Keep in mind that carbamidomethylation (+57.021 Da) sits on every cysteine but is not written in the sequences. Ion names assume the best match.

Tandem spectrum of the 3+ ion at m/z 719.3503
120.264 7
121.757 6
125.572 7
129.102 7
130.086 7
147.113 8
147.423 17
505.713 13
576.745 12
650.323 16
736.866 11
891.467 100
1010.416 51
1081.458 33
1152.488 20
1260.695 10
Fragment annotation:
b(9)	891.467
y(8)	1010.416
y(9)	1081.458
y(10)	1152.488
b(6)	650.323
y(8)²⁺	505.713
y(10)²⁺	576.745
y(1)	147.113
y(1)-NH3	130.086
y(1)-H2O	129.102
Best candidate: AEHAQLLAGLAAN[+0.9840]TDHEHEK
Chance of being right: 0.75

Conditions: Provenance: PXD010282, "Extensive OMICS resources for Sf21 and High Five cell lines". Species listed for the study: Spodoptera frugiperda and Trichoplusia ni. Conditions of this sample: strain: High Five; material: cells; extract: tryptic peptides, high pH reversed-phase prefractionated; method: MaxQuant Andromeda peak list, HCD FTMS. Enzymatic digestion was performed using trypsin. Fragment peaks have been charge-reduced to 1+ wherever their charge could be determined.